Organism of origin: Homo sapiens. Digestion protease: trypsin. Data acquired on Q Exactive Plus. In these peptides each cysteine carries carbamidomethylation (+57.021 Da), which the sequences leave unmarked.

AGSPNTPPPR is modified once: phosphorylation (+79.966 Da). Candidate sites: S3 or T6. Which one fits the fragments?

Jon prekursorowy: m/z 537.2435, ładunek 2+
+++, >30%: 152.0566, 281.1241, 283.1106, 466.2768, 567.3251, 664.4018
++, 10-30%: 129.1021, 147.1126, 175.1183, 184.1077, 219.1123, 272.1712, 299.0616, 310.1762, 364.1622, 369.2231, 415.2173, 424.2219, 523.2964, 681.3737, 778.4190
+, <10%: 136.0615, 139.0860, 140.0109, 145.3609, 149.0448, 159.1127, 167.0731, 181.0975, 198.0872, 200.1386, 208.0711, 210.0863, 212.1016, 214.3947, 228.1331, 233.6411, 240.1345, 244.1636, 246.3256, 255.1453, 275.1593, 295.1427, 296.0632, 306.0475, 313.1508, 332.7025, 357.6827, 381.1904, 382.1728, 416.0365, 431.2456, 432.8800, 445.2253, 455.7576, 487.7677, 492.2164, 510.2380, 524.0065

S3 fits y(5) at 567.3251, y(6) at 681.3737 and y(7) at 778.4190; the alternative, T6, fails to. S3 is the modified position, so the peptide reads AGS(ph)PNTPPPR.

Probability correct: 0.99
Peaks accounted for:
mz,ion
466.2768,y(4)
567.3251,y(5)
369.2231,y(3)
424.2219,y(8)-H3PO4++
778.4190,y(7)
175.1183,y(1)
272.1712,y(2)
681.3737,y(6)
198.0872,b(3)-H3PO4
255.1453,y(2)-NH3
313.1508,int. PNT
296.0632,b(3)
275.1593,y(5)-H2O++
295.1427,b(4)-H3PO4